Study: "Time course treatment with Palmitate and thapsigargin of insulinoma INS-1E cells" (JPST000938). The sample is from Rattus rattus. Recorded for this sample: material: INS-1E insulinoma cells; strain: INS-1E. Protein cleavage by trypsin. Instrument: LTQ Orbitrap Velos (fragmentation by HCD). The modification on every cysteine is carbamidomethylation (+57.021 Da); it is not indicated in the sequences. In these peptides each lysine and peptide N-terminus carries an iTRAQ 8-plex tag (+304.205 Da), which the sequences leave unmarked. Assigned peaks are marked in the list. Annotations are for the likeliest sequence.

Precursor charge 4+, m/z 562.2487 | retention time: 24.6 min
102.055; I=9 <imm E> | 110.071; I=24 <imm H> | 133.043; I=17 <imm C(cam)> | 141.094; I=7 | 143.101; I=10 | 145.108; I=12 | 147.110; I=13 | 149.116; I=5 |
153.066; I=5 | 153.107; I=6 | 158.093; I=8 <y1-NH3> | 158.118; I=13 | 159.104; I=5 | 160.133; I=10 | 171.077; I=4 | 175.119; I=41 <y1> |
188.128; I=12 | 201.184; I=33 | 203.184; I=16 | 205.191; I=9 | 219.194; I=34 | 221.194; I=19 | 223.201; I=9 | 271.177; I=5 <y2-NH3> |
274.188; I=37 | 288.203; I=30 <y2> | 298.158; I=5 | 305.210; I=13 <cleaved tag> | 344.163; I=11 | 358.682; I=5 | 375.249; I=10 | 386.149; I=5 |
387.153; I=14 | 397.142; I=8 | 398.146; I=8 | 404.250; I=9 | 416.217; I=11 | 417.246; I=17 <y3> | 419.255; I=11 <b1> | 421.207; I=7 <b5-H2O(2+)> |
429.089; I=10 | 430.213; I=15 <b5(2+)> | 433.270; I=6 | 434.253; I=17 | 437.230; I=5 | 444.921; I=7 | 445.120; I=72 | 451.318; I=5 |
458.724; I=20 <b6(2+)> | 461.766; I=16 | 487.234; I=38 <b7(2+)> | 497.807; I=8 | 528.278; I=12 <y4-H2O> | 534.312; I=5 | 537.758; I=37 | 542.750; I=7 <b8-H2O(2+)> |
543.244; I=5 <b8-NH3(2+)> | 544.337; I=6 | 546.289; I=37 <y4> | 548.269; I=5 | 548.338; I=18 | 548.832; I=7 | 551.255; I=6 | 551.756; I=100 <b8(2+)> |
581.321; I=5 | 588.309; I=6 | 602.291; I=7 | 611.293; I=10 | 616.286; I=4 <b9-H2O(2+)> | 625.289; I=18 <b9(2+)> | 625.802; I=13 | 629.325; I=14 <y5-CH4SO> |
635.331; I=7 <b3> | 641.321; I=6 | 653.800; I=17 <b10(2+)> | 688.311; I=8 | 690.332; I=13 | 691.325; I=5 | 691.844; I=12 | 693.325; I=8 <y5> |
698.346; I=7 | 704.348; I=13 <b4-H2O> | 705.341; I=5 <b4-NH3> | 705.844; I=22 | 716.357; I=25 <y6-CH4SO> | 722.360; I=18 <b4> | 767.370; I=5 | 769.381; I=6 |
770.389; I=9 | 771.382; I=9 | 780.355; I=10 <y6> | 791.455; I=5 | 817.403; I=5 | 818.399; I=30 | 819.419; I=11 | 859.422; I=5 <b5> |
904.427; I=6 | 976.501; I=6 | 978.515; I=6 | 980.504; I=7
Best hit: NESSHGGEFGCSM(ox)EELR
Confidence: secure
Could also be: none found
Modifications: oxidation on M13
Formula: C83[13C]7H140N27[15N]O35S2
Theoretical neutral mass: 2244.9683 Da
Error: -1.1 ppm
Matched intensity: 41%
From protein: Plasma membrane calcium-transporting ATPase 2 (Atp2b2, P11506)
Precursor neutral mass: 2244.966 Da
Order not shown by the fragments: E2-S3